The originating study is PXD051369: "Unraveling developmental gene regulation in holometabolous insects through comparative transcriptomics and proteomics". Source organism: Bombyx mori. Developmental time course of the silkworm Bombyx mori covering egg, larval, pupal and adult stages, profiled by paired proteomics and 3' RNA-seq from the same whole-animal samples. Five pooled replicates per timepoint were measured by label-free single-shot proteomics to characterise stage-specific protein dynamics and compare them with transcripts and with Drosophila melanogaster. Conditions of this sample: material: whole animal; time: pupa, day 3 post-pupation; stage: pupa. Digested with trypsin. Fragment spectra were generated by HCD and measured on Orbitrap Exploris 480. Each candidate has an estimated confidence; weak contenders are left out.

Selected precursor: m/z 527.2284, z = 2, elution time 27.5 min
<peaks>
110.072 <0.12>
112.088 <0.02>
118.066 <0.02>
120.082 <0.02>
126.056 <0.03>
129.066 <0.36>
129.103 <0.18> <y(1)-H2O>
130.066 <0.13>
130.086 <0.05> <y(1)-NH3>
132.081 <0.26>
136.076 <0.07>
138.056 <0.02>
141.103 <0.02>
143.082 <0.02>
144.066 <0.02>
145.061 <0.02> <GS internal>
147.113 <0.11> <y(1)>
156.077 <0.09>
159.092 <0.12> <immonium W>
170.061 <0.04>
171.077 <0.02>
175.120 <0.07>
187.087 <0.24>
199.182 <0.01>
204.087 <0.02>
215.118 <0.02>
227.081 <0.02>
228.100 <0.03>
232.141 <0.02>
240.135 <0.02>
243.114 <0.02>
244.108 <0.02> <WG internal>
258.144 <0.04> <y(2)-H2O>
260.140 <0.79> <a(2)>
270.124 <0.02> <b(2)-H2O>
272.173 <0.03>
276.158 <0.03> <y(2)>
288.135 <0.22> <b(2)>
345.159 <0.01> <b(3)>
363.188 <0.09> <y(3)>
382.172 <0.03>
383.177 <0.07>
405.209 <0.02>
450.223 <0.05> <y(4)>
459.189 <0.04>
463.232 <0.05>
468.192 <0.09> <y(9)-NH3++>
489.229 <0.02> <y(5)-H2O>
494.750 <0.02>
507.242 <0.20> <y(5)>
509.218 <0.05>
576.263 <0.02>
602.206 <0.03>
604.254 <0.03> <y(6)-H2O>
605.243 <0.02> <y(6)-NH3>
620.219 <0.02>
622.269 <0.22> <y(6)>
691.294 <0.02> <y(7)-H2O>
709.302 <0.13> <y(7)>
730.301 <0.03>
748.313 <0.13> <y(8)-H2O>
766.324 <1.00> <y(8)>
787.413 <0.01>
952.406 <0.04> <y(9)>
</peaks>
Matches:
1. TWGSN(deam)GSSEK	99%
Modified residues: deamidation on N5 | Chemical formula: C43H64N12O19 | Calculated mass: 1052.4411 Da | Mass error: +1.1 ppm | Matched intensity: 63% | Bond coverage: 9 of 9 | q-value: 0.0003 | Species: Bombyx mori | Order not shown by the fragments: none